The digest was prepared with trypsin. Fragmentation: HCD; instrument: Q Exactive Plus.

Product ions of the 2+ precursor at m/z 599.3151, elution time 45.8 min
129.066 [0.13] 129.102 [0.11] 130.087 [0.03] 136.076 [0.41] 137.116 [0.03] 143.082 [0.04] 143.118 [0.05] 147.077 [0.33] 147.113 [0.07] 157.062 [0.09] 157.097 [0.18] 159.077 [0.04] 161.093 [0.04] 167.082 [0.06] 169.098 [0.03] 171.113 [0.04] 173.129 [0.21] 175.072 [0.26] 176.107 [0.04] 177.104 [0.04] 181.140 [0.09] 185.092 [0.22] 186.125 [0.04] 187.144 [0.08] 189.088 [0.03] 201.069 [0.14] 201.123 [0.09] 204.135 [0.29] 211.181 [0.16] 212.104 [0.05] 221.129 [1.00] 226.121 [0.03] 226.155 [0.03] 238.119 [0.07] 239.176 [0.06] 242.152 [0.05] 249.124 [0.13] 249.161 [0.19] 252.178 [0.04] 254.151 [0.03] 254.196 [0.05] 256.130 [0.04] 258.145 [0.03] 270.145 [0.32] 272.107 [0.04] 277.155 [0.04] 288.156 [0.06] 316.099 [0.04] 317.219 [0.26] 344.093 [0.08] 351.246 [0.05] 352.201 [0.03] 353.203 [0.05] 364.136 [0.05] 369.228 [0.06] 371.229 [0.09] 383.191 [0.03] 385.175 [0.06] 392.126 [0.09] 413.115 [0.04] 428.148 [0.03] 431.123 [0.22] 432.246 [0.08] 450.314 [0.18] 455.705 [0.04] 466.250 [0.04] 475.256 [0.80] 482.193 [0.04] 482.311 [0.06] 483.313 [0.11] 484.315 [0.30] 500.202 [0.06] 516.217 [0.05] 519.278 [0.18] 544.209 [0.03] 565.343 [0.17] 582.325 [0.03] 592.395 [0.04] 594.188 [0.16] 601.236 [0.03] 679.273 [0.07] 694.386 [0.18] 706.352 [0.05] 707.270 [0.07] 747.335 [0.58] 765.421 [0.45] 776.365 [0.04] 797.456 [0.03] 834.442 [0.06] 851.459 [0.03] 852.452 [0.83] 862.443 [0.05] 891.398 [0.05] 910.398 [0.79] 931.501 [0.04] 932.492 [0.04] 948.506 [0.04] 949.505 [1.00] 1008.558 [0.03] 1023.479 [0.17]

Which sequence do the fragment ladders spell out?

From precursor m/z 599.3151 and charge 2+, the neutral mass comes to 1196.616 Da.

The y ladder begins at 19.018 (water plus a proton) and is read from the C-terminus:
y1 181.140: +162.122 = R(+6.02)
y2 252.178: +71.038 = A
y3 351.246: +99.068 = V
y4 450.314: +99.068 = V
y5 565.343: +115.029 = D
y6 694.386: +129.043 = E
y7 765.421: +71.035 = A
y8 852.452: +87.031 = S
y9 949.505: +97.053 = P
MH+ - last y ion: 248.12 = tentatively F + T, order unknown

These steps get as far as <248.12>PSAEDVVAR[Label:13C(6)], leaving the gaps open.

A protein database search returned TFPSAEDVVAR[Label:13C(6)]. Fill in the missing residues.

TF accounts for the 248.12 gap (calc. 248.116).
Total: 1196.613 Da calculated, 1196.616 Da from the precursor.

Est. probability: 99%
Interpreted peaks: 181.14 is y1; 221.13 is a2; 238.12 is internal PSA-H2O; 249.12 is b2; 252.18 is y2; 256.13 is internal PSA; 351.25 is y3; 385.18 is internal PSAE; 450.31 is y4; 466.25 is y9-H2O++; 475.26 is y9++; 500.20 is internal PSAED; 565.34 is y5; 694.39 is y6; 765.42 is y7; 834.44 is y8-H2O; 852.45 is y8; 931.50 is y9-H2O; 949.51 is y9